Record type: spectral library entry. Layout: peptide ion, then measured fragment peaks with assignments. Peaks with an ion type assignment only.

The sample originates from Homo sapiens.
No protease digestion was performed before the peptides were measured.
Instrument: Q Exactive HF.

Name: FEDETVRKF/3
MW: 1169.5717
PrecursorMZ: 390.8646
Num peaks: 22
84.045 4 immonium E-H2O
84.081 3 immonium K-NH3
102.055 11 immonium E
120.081 100 immonium F
166.086 5 y1
217.082 7 internal ED-CO
227.066 4 internal ED-H2O
245.077 6 internal ED
249.123 9 a2
277.119 3 b2
285.203 2 internal RK
384.271 2 internal VRK
438.730 4 y7-H2O²⁺
450.282 7 y3
485.319 1 internal TVRK
549.349 9 y4
650.397 25 y5
761.429 11 y6-H2O
779.439 10 y6
894.463 17 y7
1005.497 29 b8
1023.508 11 y8
Chance of being right: 0.99